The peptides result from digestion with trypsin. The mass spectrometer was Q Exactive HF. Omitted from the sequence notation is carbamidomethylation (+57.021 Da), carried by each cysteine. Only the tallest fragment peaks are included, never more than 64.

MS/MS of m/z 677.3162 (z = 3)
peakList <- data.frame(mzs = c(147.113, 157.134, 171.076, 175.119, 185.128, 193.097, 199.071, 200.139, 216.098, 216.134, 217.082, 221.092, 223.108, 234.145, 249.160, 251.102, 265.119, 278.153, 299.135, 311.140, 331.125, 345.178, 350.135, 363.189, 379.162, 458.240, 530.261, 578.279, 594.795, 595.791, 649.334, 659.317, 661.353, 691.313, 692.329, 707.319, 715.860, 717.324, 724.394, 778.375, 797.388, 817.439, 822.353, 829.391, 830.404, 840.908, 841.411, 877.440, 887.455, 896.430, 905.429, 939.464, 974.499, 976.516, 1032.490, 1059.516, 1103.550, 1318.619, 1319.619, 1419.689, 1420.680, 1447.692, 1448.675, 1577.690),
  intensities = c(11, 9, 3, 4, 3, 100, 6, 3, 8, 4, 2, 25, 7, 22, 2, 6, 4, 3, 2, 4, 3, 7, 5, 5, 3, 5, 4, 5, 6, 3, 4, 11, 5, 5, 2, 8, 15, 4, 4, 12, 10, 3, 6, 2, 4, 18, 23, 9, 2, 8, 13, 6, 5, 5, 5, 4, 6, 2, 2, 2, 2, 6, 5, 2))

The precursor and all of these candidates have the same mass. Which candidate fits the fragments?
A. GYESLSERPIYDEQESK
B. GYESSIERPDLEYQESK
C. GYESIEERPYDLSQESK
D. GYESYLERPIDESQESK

D, peptide GYESYLERPIDESQESK. Count the b and y ions that match: 8 for A, 9 for B, 9 for C and 15 for D.

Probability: 99%
Fragment annotation: 147.113 is y1, 193.097 is a2, 199.071 is ES-H2O internal, 216.098 is SQ internal, 216.134 is y2-H2O, 217.082 is ES internal, 221.092 is b2, 234.145 is y2, 345.178 is y3-H2O, 350.135 is b3, 363.189 is y3, 578.279 is y5, 594.795 is y10²⁺, 595.791 is b10-H2O²⁺, 659.317 is y11²⁺, 707.319 is y6, 715.860 is y12²⁺, 797.388 is y13²⁺, 822.353 is y7, 840.908 is y14²⁺, 841.411 is y14²⁺ 13C, 896.430 is y15-H2O²⁺, 905.429 is y15²⁺, 1032.490 is y9
Another precursor seems to contribute: YSQVVSNALDMK, charge 2, m/z 677.84; its peaks: 251.102 is b2, 278.153 is y2, 379.162 is b3, 778.375 is b7, 877.440 is y8, 976.516 is y9